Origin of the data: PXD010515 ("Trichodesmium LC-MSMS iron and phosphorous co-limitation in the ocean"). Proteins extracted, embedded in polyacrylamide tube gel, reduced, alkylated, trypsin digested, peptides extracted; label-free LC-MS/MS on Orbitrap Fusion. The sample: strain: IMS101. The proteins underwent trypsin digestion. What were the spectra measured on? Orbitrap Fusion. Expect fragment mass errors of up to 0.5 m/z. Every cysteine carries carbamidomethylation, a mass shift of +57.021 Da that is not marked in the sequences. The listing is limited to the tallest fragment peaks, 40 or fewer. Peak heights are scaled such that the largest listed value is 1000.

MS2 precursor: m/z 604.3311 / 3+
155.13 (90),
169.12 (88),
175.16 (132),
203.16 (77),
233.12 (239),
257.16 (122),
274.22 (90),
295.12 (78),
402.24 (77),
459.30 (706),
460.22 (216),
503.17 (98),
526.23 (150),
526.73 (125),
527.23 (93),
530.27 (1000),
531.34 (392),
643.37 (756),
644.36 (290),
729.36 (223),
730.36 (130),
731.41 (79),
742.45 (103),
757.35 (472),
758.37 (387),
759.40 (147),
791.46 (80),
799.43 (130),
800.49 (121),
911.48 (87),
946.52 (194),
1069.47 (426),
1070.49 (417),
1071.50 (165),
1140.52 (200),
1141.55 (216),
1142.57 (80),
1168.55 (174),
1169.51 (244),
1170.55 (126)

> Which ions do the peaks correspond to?
175.16: y1
274.22: y2
402.24: y4
459.30: y5
530.27: y6
643.37: y7
742.45: y8
799.43: y9
757.35: b7
911.48: b9
1069.47: b11
1168.55: b12
257.16: y2-NH3
526.23: b11-H2O(2+)
203.16: a2
729.36: a7
460.22: y5 M+1
531.34: y6 M+1
644.36: y7 M+1

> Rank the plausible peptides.
VMMRPAAPGTGVIAGGAVR
Match probability: 99%

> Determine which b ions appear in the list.
b7, b9, b11 and b12.

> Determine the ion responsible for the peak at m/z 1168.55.
m/z 1168.55 is identified as b12, representing the first 12 residues (VMMRPAAPGTGV), charge 1+.